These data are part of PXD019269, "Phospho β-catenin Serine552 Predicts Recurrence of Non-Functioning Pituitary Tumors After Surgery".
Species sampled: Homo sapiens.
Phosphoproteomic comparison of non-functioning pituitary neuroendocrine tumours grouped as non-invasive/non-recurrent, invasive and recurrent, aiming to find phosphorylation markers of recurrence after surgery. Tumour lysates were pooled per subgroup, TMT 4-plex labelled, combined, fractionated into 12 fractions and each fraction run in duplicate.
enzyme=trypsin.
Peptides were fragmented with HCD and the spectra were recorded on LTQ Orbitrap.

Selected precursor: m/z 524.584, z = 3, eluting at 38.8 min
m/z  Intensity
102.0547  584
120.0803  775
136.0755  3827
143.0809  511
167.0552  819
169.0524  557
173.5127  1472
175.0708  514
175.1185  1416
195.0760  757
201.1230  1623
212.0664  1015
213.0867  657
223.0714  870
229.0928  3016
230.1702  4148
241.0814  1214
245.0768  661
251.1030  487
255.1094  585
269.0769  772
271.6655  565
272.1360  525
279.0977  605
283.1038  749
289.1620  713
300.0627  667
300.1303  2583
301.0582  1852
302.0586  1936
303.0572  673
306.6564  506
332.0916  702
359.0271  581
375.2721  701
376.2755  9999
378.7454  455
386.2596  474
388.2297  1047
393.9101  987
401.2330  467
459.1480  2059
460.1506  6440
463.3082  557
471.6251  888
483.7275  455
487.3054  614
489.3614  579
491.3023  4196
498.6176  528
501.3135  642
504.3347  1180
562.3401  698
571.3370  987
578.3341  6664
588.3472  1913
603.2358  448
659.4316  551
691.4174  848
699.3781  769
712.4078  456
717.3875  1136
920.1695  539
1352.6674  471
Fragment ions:
imm(Y) 136.0755
b2-NH3 212.0664
b2 229.0928
cleaved tag 230.1702
a3 272.1360
b3-NH3 283.1038
b3 300.1303
y1 376.2755
y2 491.3023
y3 578.3341
b6 603.2358
y4 691.4174
Rank 1: NNASTDYDLSDK(tmt)
Conf.: very high, 99%
Calculated mass: 1570.7314 Da | Share of listed intensity explained: 44% | Bonds covered: 7 of 11 | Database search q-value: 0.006 | Taxon: Homo sapiens | Precursor neutral mass: 1570.730 Da | Residues the ladder does not order: S4-D6, Y7-D8